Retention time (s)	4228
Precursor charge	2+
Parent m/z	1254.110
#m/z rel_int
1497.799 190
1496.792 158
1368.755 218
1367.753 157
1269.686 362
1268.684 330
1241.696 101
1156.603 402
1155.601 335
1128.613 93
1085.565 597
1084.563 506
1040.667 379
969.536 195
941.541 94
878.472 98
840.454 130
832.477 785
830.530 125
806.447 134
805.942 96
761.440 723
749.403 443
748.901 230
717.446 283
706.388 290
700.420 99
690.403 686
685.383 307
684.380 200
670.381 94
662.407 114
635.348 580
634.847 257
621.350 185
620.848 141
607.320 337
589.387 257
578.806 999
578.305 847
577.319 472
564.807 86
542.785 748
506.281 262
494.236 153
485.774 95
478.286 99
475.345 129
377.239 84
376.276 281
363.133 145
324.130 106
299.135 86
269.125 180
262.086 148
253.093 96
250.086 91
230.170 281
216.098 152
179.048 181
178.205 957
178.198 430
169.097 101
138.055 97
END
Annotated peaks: {"y1": 179.048, "internal-SGA": 216.098, "tag ion": 230.170, "y2": 250.086, "internal-AHD": 324.130, "internal-M[+15.9949]NT": 363.133, "b1": 377.239, "a2": 478.286, "b2": 506.281, "b3": 577.319, "a4": 662.407, "b11²⁺": 684.380, "b4": 690.403, "b12²⁺": 748.901, "b5": 761.440, "b6": 832.477, "a7": 941.541, "b7": 969.536, "b8": 1084.563, "b8 isotope": 1085.565, "b9": 1155.601, "b9 isotope": 1156.603, "b10": 1268.684, "b10 isotope": 1269.686, "b11": 1367.753, "b11 isotope": 1368.755, "b12": 1496.792, "b12 isotope": 1497.799}
Proposed peptide: [+229.1629]-FEALAAHDALVELSGAM[+15.9949]NTAAC[+57.0215]
Estimated confidence: almost certain, 99%
Elemental formula: C104[13C]4H172N27[15N]O36S2 | Explained intensity: 45% | Backbone bonds with an ion: 14 of 21 | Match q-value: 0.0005 | Taxon: Mus musculus | Neutral mass: 2506.205 Da | Peptide ends: one end was not made by the enzyme | Order not shown by the fragments: L13-A20

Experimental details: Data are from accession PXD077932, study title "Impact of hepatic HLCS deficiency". Source species: Mus musculus. The protein sample was treated with trypsin for digestion. Recorded with HCD fragmentation (instrument: Orbitrap Fusion Lumos).